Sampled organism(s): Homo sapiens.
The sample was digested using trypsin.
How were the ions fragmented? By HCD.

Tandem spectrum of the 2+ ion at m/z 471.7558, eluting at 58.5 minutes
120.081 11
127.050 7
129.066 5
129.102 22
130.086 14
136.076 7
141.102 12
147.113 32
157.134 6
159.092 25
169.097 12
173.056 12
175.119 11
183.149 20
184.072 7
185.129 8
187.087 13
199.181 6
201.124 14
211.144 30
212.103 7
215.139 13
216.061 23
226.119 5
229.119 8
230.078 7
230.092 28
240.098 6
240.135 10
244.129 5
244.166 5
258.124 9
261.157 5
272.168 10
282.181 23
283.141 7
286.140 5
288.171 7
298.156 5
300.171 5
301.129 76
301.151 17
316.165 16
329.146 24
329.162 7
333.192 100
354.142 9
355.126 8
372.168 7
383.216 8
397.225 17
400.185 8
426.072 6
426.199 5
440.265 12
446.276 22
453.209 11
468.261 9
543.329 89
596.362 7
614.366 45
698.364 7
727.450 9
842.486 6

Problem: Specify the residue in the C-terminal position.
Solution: K, that is, lysine.

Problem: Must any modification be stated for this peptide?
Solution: Yep: carbamylation on the N-terminus.

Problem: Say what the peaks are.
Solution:
y1 +K	147.113
y2 +W	333.192
y3 +L	446.276
y4 +P	543.329
y4++	272.168
y5 +A	614.366
y6 +L	727.450
y7 +D	842.486
b2 +[+43.0058]-GD	216.061
b3 +L	329.146
b4 +A	400.185
y1-H2O	129.102
y1-NH3	130.086
y2-NH3	316.165
a3	301.151
int. AP-CO	141.102
int. LA-CO	157.134
int. AP	169.097
int. PL-CO	183.149
int. LA	185.129
int. DL-CO	201.124
int. PL	211.144
int. DL	229.119
int. LAP	282.181
int. LW	300.171
int. PLW	397.225
int. APLW	468.261
imm(W)	159.092

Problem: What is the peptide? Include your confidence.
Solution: [+43.0058]-GDLAPLWK [almost certain]

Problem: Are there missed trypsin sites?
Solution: None present.